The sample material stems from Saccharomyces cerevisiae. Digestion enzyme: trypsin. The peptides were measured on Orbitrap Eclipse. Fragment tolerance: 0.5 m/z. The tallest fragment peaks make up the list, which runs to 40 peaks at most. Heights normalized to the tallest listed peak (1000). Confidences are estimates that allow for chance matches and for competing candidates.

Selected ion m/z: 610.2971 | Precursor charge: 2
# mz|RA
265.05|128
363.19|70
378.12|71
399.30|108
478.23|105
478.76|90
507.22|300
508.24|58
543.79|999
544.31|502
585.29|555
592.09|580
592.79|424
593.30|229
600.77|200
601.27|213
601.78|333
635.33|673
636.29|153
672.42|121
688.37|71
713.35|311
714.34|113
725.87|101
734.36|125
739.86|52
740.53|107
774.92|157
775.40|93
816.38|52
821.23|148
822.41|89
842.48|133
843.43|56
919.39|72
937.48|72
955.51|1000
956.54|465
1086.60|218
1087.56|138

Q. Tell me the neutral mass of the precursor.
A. Take the m/z, subtract 1.00728, multiply what remains by 2, and you get 1218.580 Da.

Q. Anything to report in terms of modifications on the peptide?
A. No modifications to list.

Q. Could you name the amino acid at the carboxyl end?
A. The residue is aspartate (D).

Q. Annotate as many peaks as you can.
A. 265.05 = y2, 378.12 = y3, 399.30 = b4, 507.22 = y4, 508.24 = y4 isotope, 585.29 = b6, 601.78 = prec-H2O^2, 635.33 = y5, 636.29 = y5 isotope, 713.35 = b7, 714.34 = b7 isotope, 734.36 = y6, 821.23 = y7, 822.41 = y7 isotope, 842.48 = b8, 843.43 = b8 isotope, 937.48 = b9-H2O, 955.51 = b9, 956.54 = b9 isotope, 1086.60 = b10, 1087.56 = b10 isotope

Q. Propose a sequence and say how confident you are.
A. LDGLSVQELMD - firm, 99%

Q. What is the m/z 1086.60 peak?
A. The identity of the m/z 1086.60 peak is b10: the first 10 residues (LDGLSVQELM), charge 1+.

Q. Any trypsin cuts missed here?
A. Count: 0.

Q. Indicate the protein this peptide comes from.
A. Inosine-5'-monophosphate dehydrogenase 3 (IMD3, P50095), residues 20 to 30.